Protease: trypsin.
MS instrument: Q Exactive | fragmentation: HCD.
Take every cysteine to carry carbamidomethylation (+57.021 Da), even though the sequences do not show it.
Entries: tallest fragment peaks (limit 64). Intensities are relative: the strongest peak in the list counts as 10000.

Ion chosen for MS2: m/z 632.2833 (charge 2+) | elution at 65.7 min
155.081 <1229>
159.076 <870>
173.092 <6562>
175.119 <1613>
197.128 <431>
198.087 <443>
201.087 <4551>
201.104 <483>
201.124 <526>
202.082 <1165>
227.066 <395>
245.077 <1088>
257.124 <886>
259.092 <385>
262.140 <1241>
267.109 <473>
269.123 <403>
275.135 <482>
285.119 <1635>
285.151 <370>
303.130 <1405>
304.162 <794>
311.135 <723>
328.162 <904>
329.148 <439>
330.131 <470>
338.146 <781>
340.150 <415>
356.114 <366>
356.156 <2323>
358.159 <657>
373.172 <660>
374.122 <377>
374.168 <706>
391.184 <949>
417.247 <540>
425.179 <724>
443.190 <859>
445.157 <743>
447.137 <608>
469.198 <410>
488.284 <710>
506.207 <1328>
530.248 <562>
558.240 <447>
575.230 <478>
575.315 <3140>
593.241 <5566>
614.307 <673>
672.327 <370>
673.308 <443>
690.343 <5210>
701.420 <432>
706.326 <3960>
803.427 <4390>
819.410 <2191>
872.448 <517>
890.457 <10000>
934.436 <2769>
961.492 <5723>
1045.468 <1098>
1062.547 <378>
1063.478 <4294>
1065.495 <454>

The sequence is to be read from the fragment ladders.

Neutral mass 1262.552 Da (precursor m/z 632.2833, 2+).

The y ladder begins at 19.018 (water plus a proton) and is read from the C-terminus:
y2 262.140: +243.122 = a gap that may be D + K, or R + S (this step gives no order)
y3 391.184: +129.044 = E
y4 506.207: +115.023 = D
y5 593.241: +87.034 = S
y6 706.326: +113.085 = L/I
y7 819.410: +113.084 = L/I
y8 934.436: +115.026 = D
y9 1063.478: +129.042 = E
Delta (MH+ - last y): 200.08 = a gap that may be A + E (this step gives no order)

b series | from N-terminus | start H+ (1.007):
b2 201.087: +200.080 = a gap that may be A + E (this step gives no order)
b3 330.131: +129.044 = E
b4 445.157: +115.026 = D
b5 558.240: +113.083 = L/I

Result: <200.080>EDLLSDE<243.122>, incomplete where a mass is shown. Any L could be I.

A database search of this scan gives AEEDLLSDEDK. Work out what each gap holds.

- AE: calculated 200.080, observed 200.080
- DK: calculated 243.122, observed 243.122
The peptide's calculated mass is 1262.551 Da.

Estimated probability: 99%
Assignments: 173.092 a2; 593.241 y5; 201.087 b2; 1063.478 y9; 706.326 y6; 934.436 y8; 819.410 y7; 506.207 y4; 262.140 y2; 1045.468 y9-H2O; 391.184 y3; 445.157 b4; 373.172 y3-H2O; 358.159 int. EDL; 447.137 int. SDED; 530.248 a5; 575.230 y5-H2O; 330.131 b3; 558.240 b5; 340.150 int. EDL-H2O; 374.122 int. EED